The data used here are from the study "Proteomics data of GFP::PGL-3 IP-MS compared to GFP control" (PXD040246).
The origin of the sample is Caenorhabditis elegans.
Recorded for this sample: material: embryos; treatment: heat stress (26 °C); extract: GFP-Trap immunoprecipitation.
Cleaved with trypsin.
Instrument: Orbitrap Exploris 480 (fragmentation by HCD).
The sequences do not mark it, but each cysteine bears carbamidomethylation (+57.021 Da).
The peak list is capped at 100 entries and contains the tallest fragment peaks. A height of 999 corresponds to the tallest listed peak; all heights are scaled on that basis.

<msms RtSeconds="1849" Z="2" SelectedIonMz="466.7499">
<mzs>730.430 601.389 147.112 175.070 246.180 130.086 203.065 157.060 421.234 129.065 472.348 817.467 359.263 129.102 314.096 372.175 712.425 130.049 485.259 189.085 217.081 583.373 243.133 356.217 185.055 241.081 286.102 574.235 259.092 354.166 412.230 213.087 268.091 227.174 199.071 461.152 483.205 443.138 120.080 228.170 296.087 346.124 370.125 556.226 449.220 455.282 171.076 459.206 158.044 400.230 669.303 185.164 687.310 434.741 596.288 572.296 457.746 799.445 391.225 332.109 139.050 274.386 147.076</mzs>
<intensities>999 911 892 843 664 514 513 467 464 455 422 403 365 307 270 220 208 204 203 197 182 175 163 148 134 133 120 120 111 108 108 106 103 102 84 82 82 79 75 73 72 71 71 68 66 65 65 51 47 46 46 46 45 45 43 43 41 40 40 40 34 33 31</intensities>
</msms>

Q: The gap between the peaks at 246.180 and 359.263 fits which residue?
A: The gap equals 113.083 and corresponds to leucine or isoleucine (L/I), which has a residue mass of 113.084.

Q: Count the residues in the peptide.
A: Residues: 8.

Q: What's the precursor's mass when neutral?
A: 931.485 Da. Working: subtract the proton mass 1.00728 from the m/z, then multiply by 2.

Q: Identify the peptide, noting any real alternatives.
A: N[+0.9840]SEELLVK
Estimated confidence: 99%
Competing matches: nothing close

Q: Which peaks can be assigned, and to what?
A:
- y1, 147.112
- y2, 246.180
- y3, 359.263
- y4, 472.348
- y5, 601.389
- y6, 730.430
- y7, 817.467
- b2, 203.065
- b3, 332.109
- b4, 461.152
- b5, 574.235
- b6, 687.310
- y1-H2O, 129.102
- y1-NH3, 130.086
- y2-H2O, 228.170
- y5-H2O, 583.373
- y6-H2O, 712.425
- y7-H2O, 799.445
- y7-H2O++, 400.230
- b2-H2O, 185.055
- b3-H2O, 314.096
- b4-H2O, 443.138
- b5-H2O, 556.226
- b6-H2O, 669.303
- a2, 175.070
- p-H2O++, 457.746
- int SE-CO, 189.085
- int SE-H2O, 199.071
- int SE, 217.081
- int LL, 227.174
- int EE-H2O, 241.081
- int EL, 243.133
- int EE, 259.092
- int SEE, 346.124
- int EEL-H2O, 354.166
- int ELL, 356.217
- int EEL, 372.175
- int ELLV, 455.282
- int SEEL, 459.206
- int EELL, 485.259

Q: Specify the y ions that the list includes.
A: y1, y2, y3, y4, y5, y6 and y7.

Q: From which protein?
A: Vitellogenin-3 (vit-3, Q9N4J2), residues 1354 to 1361 (not unique: other genes encoding it, 2).